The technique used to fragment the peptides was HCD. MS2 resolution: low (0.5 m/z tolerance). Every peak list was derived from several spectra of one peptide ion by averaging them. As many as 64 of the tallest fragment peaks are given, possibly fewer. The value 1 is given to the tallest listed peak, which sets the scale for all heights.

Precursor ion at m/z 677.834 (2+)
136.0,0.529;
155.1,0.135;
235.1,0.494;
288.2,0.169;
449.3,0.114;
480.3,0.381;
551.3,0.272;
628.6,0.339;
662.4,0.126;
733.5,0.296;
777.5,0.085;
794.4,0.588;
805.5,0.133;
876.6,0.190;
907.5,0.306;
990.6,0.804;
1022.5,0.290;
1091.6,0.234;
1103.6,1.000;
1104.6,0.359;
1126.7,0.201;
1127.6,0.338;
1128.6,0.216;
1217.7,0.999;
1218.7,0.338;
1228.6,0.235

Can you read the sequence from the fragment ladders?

Taking the precursor at m/z 677.834 with its charge of 2+, we get a neutral mass of 1353.653 Da.

y ladder from the C-terminus, baseline water + proton = 19.018:
y? 733.5: +714.5 = an open gap
y? 990.6: +257.1 = perhaps A + W, or E + K/Q, or R + T (order unknown)
y? 1103.6: +113.0 = L/I
y? 1217.7: +114.1 = N
Subtract the last y ion from the whole peptide (MH+): 137.0 = H

b-ion series, N-terminus onward, starting at 1.007 (a proton):
b? 480.3: +479.3 = an open gap
b? 551.3: +71.0 = A
b? 794.4: +243.1 = perhaps D + K/Q, or E + N, or G + W, or R + S (order unknown)
b? 907.5: +113.1 = L/I
b? 1022.5: +115.0 = D
From the final b ion to the whole peptide (MH+ minus water): 314.2 = perhaps K/Q + W (order unknown)

Between the cleavages of b 480.3 and y 990.6, by the precursor mass: 115.2 = D
Between the cleavages of b 551.3 and y 733.5, by the precursor mass: 70.9 = A
Between the cleavages of b 794.4 and y 733.5, by the precursor mass: 172.2 = perhaps A + T, or D + G (order unknown)

The steps fix HNLDAA<gap 172.2>LD<gap 314.2>, where a mass stands for residues that they leave open. L = Leu or Ile.

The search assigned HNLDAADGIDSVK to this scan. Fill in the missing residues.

- DG: calculated 172.048, observed 172.2
- SVK: calculated 314.195, observed 314.2
Total: 1353.652 Da calculated, 1353.653 Da from the precursor.

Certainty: secure
What each peak is:
ion	m/z
b2-NH3	235.1
b4	480.3
b5	551.3
y7	733.5
b8-NH3	777.5
b8	794.4
b9	907.5
y10	990.6
b10	1022.5
b11-H2O	1091.6
y11	1103.6
y11 13C	1104.6
y12	1217.7
y12 13C	1218.7